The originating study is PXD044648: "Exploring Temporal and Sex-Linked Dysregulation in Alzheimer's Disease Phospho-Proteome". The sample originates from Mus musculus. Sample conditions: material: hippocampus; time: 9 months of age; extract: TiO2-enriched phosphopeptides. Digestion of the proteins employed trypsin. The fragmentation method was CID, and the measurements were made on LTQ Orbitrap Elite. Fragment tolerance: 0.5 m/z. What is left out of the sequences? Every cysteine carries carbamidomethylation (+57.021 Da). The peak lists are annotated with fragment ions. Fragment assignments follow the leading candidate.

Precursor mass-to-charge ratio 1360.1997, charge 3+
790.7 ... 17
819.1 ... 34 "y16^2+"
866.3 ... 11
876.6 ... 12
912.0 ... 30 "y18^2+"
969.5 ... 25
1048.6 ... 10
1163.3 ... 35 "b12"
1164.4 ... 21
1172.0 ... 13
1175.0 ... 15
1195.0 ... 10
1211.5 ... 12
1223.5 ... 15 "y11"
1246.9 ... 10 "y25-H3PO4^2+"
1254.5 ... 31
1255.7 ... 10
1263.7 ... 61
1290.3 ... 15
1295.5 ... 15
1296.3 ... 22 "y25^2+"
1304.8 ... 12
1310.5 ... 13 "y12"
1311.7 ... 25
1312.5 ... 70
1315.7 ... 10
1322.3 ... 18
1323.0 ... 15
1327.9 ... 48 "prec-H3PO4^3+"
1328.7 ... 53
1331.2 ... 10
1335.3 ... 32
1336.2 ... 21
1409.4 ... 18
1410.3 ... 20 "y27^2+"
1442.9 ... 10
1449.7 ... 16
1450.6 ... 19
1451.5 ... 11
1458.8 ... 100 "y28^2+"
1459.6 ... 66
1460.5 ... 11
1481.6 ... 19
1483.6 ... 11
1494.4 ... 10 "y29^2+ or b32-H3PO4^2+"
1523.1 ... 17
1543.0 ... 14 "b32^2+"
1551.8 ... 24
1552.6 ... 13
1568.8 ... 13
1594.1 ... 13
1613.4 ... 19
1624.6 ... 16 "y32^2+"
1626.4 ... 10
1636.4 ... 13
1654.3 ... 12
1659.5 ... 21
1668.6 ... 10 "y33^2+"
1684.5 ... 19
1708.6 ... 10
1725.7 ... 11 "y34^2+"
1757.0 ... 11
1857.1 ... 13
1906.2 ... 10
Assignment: DAEEALDSFGGAPLDNS[Phospho]ADDADADGPGDSGDGEDELEMTK
P(correct): 0.90
Share of listed intensity explained: 29% | Bonds covered: 11 of 39 | From protein: Voltage-gated potassium channel KCNC1 (Kcnc1, P15388) | Protein's organism: Mus musculus | Precursor neutral mass: 4077.577 Da | Order not shown by the fragments: D1-L6, F9-A12, L14-D15, N16-D22, A23-D24, G25-D28, G30-G32, E33-K40